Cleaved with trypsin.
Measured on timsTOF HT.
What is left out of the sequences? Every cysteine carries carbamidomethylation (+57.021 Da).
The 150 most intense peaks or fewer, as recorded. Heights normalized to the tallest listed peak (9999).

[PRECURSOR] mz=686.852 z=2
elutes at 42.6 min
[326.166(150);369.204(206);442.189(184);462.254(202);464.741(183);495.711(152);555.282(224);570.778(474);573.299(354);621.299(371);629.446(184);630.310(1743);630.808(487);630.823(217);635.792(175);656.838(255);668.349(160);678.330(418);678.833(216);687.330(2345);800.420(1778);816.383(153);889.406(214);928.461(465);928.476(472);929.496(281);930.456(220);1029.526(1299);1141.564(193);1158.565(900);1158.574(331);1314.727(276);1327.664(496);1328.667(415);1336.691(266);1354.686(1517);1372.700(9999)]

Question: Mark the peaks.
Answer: b3-H2O = 326.166 | y3 = 369.204 | y8²⁺ = 464.741 | b5-H2O = 555.282 | y10-H2O²⁺ = 570.778 | y11-H2O²⁺ = 621.299 | y5 = 630.310 | y7 = 800.420 | y8 = 928.476 | y9 = 1029.526 | b10 = 1141.564 | y10 = 1158.565 | precursor = 1372.700

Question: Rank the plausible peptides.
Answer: ITETQLGFNHGR (confidence 0.99)

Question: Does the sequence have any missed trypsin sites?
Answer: Missed cleavages: none.

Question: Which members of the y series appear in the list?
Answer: y3, y5, y7, y8, y9 and y10.

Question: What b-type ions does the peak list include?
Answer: b10.